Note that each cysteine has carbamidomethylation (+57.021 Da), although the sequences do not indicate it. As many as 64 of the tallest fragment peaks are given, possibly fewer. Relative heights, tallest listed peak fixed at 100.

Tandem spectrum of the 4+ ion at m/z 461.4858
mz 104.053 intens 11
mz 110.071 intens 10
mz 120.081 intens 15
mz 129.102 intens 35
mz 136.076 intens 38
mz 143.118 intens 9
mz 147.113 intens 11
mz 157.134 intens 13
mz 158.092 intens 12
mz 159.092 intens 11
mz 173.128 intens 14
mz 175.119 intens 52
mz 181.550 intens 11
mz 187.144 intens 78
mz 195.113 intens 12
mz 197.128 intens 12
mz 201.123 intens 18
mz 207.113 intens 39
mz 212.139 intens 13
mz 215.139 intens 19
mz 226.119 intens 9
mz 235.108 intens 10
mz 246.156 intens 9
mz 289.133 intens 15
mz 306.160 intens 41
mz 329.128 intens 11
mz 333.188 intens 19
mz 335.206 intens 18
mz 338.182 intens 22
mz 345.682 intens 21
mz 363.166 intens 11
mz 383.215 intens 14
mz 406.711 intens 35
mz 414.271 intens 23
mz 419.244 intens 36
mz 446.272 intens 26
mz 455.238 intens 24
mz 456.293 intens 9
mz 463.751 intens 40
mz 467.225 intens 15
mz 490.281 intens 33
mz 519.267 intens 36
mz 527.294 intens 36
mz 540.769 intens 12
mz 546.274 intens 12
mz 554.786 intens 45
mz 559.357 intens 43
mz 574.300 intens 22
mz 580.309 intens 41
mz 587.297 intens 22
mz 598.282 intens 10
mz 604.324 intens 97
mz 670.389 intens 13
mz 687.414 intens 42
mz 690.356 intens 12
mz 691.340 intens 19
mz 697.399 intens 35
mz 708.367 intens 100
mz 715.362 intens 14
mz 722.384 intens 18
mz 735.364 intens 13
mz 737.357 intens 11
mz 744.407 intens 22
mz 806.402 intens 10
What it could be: {"KEEKAEPPQAMNALMR": "confident"}
Molecular formula: C77H131N23O25S2 | Calculated monoisotopic mass: 1841.9128 Da | Matched intensity: 33% | Backbone bonds with an ion: 10 of 15 | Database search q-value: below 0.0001 | Neutral mass: 1841.914 Da | Order not fixed by the main ion series: K1-E6
Matched peaks:
mz 104.053 intens 11 immonium M
mz 110.071 intens 10 ?
mz 120.081 intens 15 ?
mz 129.102 intens 35 ?
mz 136.076 intens 38 ?
mz 143.118 intens 9 ?
mz 147.113 intens 11 ?
mz 157.134 intens 13 ?
mz 158.092 intens 12 y1-NH3+
mz 159.092 intens 11 ?
mz 173.128 intens 14 ?
mz 175.119 intens 52 y1+
mz 181.550 intens 11 ?
mz 187.144 intens 78 ?
mz 195.113 intens 12 ?
mz 197.128 intens 12 ?
mz 201.123 intens 18 ?
mz 207.113 intens 39 ?
mz 212.139 intens 13 ?
mz 215.139 intens 19 ?
mz 226.119 intens 9 ?
mz 235.108 intens 10 ?
mz 246.156 intens 9 ?
mz 289.133 intens 15 y2-NH3+
mz 306.160 intens 41 y2+
mz 329.128 intens 11 ?
mz 333.188 intens 19 ?
mz 335.206 intens 18 ?
mz 338.182 intens 22 ?
mz 345.682 intens 21 ?
mz 363.166 intens 11 ?
mz 383.215 intens 14 ?
mz 406.711 intens 35 b7++
mz 414.271 intens 23 ?
mz 419.244 intens 36 y3+
mz 446.272 intens 26 ?
mz 455.238 intens 24 b8++
mz 456.293 intens 9 ?
mz 463.751 intens 40 ?
mz 467.225 intens 15 ?
mz 490.281 intens 33 y4+
mz 519.267 intens 36 b9++
mz 527.294 intens 36 ?
mz 540.769 intens 12 ?
mz 546.274 intens 12 b10-NH3++
mz 554.786 intens 45 b10++
mz 559.357 intens 43 ?
mz 574.300 intens 22 ?
mz 580.309 intens 41 ?
mz 587.297 intens 22 y5-NH3+
mz 598.282 intens 10 ?
mz 604.324 intens 97 y5+
mz 670.389 intens 13 ?
mz 687.414 intens 42 ?
mz 690.356 intens 12 ?
mz 691.340 intens 19 ?
mz 697.399 intens 35 ?
mz 708.367 intens 100 ?
mz 715.362 intens 14 b6+
mz 722.384 intens 18 ?
mz 735.364 intens 13 y6+
mz 737.357 intens 11 ?
mz 744.407 intens 22 ?
mz 806.402 intens 10 y7+
Another precursor seems to contribute: AYQLLSAR, 2+, precursor 461.26. Ions: 235.108 [b2+], 246.156 [y2+], 333.188 [y3+], 363.166 [b3+], 446.272 [y4+], 559.357 [y5+], 687.414 [y6+]

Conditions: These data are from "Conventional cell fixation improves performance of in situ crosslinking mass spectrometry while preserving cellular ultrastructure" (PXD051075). Species in the dataset: Escherichia coli and Homo sapiens. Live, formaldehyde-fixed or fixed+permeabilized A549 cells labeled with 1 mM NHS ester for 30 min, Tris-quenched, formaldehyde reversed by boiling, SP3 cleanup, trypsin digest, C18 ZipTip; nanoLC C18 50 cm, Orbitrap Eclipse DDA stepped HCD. Sample conditions: strain: A549; material: cells; treatment: no fixation; dose: 1 mM labeling reagent; time: 30 min labeling; medium: Ham's F-12K with 10% FBS. The protein sample was treated with trypsin for digestion. Peptides were fragmented with HCD and the spectra were recorded on Orbitrap Eclipse.